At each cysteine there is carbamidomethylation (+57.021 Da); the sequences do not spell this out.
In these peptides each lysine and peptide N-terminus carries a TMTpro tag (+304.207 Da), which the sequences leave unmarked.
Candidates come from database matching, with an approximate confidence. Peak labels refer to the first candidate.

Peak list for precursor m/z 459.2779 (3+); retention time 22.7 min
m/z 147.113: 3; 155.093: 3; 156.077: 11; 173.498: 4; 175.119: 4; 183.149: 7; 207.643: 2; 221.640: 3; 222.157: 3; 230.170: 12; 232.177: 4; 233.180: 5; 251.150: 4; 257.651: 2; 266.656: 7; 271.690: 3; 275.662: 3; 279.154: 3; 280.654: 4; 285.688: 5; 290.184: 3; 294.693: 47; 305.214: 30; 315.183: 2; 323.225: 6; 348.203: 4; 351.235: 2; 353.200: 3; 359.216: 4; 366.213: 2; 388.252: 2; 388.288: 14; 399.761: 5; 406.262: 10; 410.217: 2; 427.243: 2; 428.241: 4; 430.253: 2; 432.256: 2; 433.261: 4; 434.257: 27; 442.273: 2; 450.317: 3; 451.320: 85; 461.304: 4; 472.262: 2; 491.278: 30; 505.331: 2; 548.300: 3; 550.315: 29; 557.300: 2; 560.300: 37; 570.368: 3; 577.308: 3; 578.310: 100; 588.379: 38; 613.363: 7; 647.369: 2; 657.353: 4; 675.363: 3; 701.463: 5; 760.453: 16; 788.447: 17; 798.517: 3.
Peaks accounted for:
251.150,internal-LH
294.693,y2(2+)
305.214,whole tag
348.203,internal-PLH
351.235,y3(2+)
399.761,y4(2+)
406.262,a1
434.257,b1
451.320,y1
491.278,b2
550.315,a3
560.300,b3-H2O
570.368,y2-H2O
578.310,b3
588.379,y2
647.369,a4
657.353,b4-H2O
675.363,b4
701.463,y3
760.453,a5
788.447,b5
798.517,y4
Suggested sequence: EGSPLHK
Probability: 0.99
Modified residues: only the fixed ones
Chemical formula: C49[13C]14H104N12[15N]4O17
Calculated mass: 1374.8116 Da
Mass error: +0.2 ppm
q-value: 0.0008
Protein match: CAP-Gly domain-containing linker protein 2 (Clip2, O55156)
Residues: 41-47
Order taken from the database: none

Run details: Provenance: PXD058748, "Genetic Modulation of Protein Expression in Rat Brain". The sample material stems from Rattus norvegicus. Conditions of this sample: material: whole brain. Enzymatic digestion was performed using trypsin. Spectra were recorded on Orbitrap Fusion using HCD fragmentation.